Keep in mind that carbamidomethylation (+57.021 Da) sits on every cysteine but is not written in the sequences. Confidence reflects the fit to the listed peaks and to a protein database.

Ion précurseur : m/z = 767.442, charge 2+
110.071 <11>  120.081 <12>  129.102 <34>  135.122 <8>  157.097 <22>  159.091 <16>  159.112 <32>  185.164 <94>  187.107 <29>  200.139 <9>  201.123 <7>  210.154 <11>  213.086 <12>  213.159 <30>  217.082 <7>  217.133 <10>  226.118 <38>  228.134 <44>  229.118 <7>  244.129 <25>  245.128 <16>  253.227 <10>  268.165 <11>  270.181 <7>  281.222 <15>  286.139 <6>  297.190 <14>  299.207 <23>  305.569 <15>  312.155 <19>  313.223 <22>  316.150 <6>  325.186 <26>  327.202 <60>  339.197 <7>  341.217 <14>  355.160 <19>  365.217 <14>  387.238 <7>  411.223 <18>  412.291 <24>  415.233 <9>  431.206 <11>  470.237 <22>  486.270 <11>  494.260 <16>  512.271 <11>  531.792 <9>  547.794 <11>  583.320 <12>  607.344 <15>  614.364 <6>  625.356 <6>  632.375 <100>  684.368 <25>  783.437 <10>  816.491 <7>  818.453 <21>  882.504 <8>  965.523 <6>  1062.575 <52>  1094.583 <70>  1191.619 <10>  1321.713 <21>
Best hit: VIGGLPDVVTIMEGK[Label:13C(6)]
Certainty: very likely, 90%
Explained intensity: 44%
Bonds covered: 11 of 14
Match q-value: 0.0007
From protein: Myomesin 2 (Myom2, Q14BI5)
Organism: Mus musculus
Precursor neutral mass: 1532.869 Da
Stretches of unproven order: V1-I2, P6-D7, G14-K15
Interpreted peaks:
110.071 <11>[unknown]  120.081 <12>[unknown]  129.102 <34>[unknown]  135.122 <8>[y1-H2O]  157.097 <22>[unknown]  159.091 <16>[unknown]  159.112 <32>[unknown]  185.164 <94>[a2]  187.107 <29>[unknown]  200.139 <9>[unknown]  201.123 <7>[unknown]  210.154 <11>[y2]  213.086 <12>[unknown]  213.159 <30>[b2]  217.082 <7>[unknown]  217.133 <10>[unknown]  226.118 <38>[unknown]  228.134 <44>[int IGG]  229.118 <7>[unknown]  244.129 <25>[unknown]  245.128 <16>[unknown]  253.227 <10>[unknown]  268.165 <11>[int GLP]  270.181 <7>[b3]  281.222 <15>[unknown]  286.139 <6>[unknown]  297.190 <14>[unknown]  299.207 <23>[a4]  305.569 <15>[unknown]  312.155 <19>[int PDV]  313.223 <22>[unknown]  316.150 <6>[unknown]  325.186 <26>[int GGLP]  327.202 <60>[b4]  339.197 <7>[y3]  341.217 <14>[int IGGL]  355.160 <19>[unknown]  365.217 <14>[unknown]  387.238 <7>[unknown]  411.223 <18>[int PDVV]  412.291 <24>[unknown]  415.233 <9>[unknown]  431.206 <11>[unknown]  470.237 <22>[y4]  486.270 <11>[unknown]  494.260 <16>[unknown]  512.271 <11>[int PDVVT]  531.792 <9>[unknown]  547.794 <11>[y10^2]  583.320 <12>[y5]  607.344 <15>[unknown]  614.364 <6>[unknown]  625.356 <6>[int PDVVTI]  632.375 <100>[unknown]  684.368 <25>[y6]  783.437 <10>[y7]  816.491 <7>[unknown]  818.453 <21>[unknown]  882.504 <8>[y8]  965.523 <6>[unknown]  1062.575 <52>[unknown]  1094.583 <70>[y10]  1191.619 <10>[unknown]  1321.713 <21>[y13]

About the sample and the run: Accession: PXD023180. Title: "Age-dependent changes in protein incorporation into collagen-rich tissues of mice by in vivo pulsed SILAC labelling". Source species: Mus musculus. Sample details: treatment: pulsed SILAC heavy lysine diet. Peptides were generated by digestion with trypsin. The spectra were recorded with HCD fragmentation.